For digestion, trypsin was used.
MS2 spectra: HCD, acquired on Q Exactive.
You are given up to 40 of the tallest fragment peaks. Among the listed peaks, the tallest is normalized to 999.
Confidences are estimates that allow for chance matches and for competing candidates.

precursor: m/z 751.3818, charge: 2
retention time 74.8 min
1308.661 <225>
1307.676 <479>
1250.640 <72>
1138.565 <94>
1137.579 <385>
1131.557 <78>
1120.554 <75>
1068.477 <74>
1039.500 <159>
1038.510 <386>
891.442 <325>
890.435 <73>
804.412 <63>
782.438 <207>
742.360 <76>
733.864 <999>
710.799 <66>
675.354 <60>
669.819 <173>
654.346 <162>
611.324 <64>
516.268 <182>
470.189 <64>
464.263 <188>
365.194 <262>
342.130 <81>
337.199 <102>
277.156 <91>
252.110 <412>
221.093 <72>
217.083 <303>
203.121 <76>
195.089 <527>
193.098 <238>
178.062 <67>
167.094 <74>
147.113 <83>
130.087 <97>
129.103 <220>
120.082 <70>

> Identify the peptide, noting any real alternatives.
GHGIVFSEGERWK
Estimated confidence: near certain
Close rivals: none found

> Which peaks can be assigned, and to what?
147.113 (y1), 675.354 (y5), 804.412 (y6), 891.442 (y7), 1038.510 (y8), 1137.579 (y9), 1250.640 (y10), 1307.676 (y11), 654.346 (y11++), 195.089 (b2), 252.110 (b3), 365.194 (b4), 464.263 (b5), 611.324 (b6), 129.103 (y1-H2O), 130.087 (y1-NH3), 1120.554 (y9-NH3), 669.819 (b12-NH3++), 167.094 (a2), 337.199 (a4), 217.083 (int SE), 120.082 (imm. F)

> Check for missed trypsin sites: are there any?
missed=1; after R11.

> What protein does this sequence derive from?
Cytochrome P450 2C44 (Cyp2c23, E9Q5K4), residues 113 to 125.

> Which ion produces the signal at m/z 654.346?
m/z 654.346, ion y11++, the last 11 residues (GIVFSEGERWK), charge 2+.

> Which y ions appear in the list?
y1, y5, y6, y7, y8, y9, y10 and y11.